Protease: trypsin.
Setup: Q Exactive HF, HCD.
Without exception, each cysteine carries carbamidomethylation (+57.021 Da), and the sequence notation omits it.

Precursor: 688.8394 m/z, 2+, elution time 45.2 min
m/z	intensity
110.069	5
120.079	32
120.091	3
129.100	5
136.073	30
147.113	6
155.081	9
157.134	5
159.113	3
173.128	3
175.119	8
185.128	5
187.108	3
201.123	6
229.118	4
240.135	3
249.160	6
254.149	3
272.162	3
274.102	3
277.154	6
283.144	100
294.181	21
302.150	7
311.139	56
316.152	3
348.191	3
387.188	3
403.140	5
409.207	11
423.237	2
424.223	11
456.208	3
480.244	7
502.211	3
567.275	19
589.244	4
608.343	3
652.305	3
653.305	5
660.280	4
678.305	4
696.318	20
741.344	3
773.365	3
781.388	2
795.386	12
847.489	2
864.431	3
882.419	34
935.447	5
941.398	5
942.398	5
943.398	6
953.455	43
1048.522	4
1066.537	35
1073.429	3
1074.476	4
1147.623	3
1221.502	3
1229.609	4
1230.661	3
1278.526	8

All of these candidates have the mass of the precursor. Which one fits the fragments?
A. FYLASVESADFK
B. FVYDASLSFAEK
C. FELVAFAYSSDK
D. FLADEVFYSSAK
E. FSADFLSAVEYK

Select A (FYLASVESADFK).

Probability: 0.99
Assignments:
imm(F): 120.079
imm(Y): 136.073
y1: 147.113
LA-CO internal: 157.134
SV-CO internal: 159.113
LA internal: 185.128
SV internal: 187.108
VE-CO internal: 201.123
VE internal: 229.118
LAS-H2O internal: 254.149
LAS internal: 272.162
SAD internal: 274.102
y2-NH3: 277.154
a2: 283.144
y2: 294.181
b2: 311.139
SVE internal: 316.152
YLA internal: 348.191
ASVE internal: 387.188
y3: 409.207
b3: 424.223
y4: 480.244
y5: 567.275
y6-H2O: 678.305
y6: 696.318
y7: 795.386
y8: 882.419
y9-H2O: 935.447
y9: 953.455
y10-H2O: 1048.522
y10: 1066.537
y11: 1229.609